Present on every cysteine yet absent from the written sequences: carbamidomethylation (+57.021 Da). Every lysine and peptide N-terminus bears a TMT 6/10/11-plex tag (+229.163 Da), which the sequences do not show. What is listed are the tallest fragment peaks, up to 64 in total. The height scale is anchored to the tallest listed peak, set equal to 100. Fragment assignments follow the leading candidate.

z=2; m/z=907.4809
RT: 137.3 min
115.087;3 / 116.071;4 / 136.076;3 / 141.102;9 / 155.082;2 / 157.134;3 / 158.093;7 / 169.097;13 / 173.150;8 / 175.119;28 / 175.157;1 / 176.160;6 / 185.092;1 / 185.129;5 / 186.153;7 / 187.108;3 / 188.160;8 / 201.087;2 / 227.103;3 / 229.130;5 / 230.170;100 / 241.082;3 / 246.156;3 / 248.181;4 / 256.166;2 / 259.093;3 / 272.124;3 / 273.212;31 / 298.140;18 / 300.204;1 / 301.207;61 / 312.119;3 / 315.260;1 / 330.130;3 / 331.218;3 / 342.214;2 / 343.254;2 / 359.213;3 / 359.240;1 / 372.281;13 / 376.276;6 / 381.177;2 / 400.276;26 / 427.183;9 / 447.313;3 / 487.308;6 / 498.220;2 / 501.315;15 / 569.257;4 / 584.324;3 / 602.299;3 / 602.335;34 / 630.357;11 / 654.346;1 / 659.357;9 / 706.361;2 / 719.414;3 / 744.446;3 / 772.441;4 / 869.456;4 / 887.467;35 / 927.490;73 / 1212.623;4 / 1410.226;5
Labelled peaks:
230.17: intact tag
927.49: y9
301.21: b1
887.47: b7
602.34: b4
273.21: a1
175.12: y1
400.28: b2
298.14: internal PAE
501.32: y5
169.10: internal PA
372.28: a2
630.36: y6
141.10: internal PA-CO
659.36: b5
427.18: internal PAEE
158.09: y1-NH3
487.31: b3
229.13: y2-NH3
185.13: internal AL
569.26: internal PAEEAA
869.46: b7-H2O
1212.62: y12
772.44: b6
744.45: a6
312.12: internal AEE-H2O
157.13: internal AL-CO
246.16: y2
584.32: b4-H2O
272.12: internal EAA
259.09: internal EE
330.13: internal AEE
187.11: internal VS
241.08: internal EE-H2O
201.09: internal AE
498.22: internal PAEEA
256.17: internal AAL
342.21: y3-NH3
359.24: y3
Best hit: AVSDGLDPAEEAALAR
Assignment confidence: 99%
Runners-up: nothing close
Modifications: only the fixed ones
Error: +2.9 ppm
Explained intensity: 87%
Backbone bonds with an ion: 12 of 15
Order taken from the database: P8-E10

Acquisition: Species: Emiliania huxleyi. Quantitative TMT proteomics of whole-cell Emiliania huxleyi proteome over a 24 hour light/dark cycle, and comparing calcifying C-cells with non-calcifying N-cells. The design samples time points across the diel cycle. Proteins were subjected to digestion with trypsin. The spectra come from Q Exactive HF, and fragmentation was by HCD.